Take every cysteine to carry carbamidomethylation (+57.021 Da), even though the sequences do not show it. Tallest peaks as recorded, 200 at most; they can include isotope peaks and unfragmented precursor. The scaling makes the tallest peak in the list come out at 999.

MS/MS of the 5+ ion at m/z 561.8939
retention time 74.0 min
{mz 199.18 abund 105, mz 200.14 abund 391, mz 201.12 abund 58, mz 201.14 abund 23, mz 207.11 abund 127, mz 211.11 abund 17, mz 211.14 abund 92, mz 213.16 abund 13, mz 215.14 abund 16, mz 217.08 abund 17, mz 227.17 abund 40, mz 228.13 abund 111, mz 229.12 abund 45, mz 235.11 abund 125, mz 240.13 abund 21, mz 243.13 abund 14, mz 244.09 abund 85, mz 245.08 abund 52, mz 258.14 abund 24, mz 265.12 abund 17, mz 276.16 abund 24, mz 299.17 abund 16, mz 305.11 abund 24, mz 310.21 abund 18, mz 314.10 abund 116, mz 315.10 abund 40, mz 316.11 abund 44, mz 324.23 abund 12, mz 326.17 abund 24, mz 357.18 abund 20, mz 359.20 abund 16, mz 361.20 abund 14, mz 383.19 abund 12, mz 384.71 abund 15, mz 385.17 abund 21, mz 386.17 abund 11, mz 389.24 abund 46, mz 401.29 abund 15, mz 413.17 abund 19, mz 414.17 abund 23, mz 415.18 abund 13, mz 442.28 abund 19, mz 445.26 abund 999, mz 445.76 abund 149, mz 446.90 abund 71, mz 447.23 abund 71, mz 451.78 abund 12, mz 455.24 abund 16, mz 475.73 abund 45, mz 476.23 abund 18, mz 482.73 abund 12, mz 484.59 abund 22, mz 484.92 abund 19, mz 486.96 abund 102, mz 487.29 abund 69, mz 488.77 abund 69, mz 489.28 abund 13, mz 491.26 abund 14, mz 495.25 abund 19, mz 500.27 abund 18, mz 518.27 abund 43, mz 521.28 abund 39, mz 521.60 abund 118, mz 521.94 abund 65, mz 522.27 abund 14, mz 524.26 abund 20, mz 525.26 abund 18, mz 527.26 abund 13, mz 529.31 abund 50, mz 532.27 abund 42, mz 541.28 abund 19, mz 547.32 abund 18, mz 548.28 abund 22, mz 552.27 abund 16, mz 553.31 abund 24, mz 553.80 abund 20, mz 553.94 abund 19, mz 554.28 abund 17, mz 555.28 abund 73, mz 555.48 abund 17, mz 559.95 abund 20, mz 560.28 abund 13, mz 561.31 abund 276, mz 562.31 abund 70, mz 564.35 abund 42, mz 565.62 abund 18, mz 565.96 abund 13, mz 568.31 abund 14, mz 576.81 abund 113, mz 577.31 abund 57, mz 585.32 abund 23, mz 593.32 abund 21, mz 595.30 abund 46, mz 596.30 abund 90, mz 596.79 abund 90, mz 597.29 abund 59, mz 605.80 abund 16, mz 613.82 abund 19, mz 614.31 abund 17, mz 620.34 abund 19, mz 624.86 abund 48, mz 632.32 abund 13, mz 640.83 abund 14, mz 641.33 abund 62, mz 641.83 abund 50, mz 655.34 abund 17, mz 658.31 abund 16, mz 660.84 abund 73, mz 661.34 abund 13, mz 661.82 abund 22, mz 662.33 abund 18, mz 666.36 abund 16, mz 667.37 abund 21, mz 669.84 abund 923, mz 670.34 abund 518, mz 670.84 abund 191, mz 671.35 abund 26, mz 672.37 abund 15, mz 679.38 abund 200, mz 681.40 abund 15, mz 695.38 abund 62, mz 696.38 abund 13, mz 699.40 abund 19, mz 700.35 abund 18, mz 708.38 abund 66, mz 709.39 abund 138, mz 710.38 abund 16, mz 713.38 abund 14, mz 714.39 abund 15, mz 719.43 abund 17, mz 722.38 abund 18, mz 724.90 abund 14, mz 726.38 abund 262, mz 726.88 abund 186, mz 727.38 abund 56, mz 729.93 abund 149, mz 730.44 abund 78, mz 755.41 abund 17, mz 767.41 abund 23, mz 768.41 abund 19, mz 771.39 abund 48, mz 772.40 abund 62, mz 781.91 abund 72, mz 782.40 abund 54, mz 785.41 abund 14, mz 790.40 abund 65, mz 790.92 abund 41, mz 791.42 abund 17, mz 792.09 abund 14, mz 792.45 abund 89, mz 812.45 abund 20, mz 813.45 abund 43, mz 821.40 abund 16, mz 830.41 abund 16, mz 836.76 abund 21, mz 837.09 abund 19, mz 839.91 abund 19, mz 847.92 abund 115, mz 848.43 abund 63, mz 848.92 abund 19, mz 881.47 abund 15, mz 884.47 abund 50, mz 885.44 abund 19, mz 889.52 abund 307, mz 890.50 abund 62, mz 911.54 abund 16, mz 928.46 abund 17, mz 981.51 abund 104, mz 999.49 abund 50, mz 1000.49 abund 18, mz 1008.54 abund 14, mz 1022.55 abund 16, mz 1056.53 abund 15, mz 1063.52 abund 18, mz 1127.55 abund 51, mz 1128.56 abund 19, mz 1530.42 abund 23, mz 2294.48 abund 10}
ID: NLADEVKDLLDQIGEGGRNIHEIEK
Confidence in the match: near certain, 99%
Other candidates: n/a
Formula: C119H197N35O43 | Precursor error: +0.9 ppm | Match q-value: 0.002 | Protein match: Myosin heavy chain, muscle (PSYICH_LOCUS1747, A0A9P0CBR1) | Species: Psylliodes chrysocephalus | Observed mass: 2804.433 Da | Order not shown by the fragments: N1-L2, D4-D8, G16-N19, E24-K25
Fragment assignments: y2 = 276.16, y3 = 389.24, y4 = 518.27, y5 = 655.34, y6(2+) = 384.71, y10(2+) = 576.81, y11(2+) = 641.33, y12(2+) = 669.84, y12(3+) = 446.90, y13(2+) = 726.38, y13(3+) = 484.59, y14(2+) = 790.40, y15(2+) = 847.92, y15(3+) = 565.62, b2 = 228.13, b3 = 299.17, b8 = 885.44, b11(2+) = 613.82, y2-18 = 258.14, y4-18 = 500.27, y11-18(2+) = 632.32, y12-18(2+) = 660.84, y14-17(2+) = 781.91, b2-17 = 211.11, a2 = 200.14, internal GEG = 244.09, internal ADE = 316.11, internal LDQ = 357.18, internal ADEV = 415.18, a2 13C = 201.14, y12(3+) 13C = 447.23, y13(3+) 13C = 484.92, y15(3+) 13C = 565.96, y10(2+) 13C = 577.31, y11(2+) 13C = 641.83, y12-18(2+) 13C = 661.34, y12(2+) 13C = 670.34, y12(2+) 13C2 = 670.84, y12(2+) 13C3 = 671.35, y13(2+) 13C = 726.88, y13(2+) 13C2 = 727.38, y15(2+) 13C = 848.43, y15(2+) 13C2 = 848.92

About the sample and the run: Taxonomy: Psylliodes chrysocephalus. The sample: material: whole body, adult females (pool of 4). The digest was prepared with trypsin. Instrument: Q Exactive, HCD.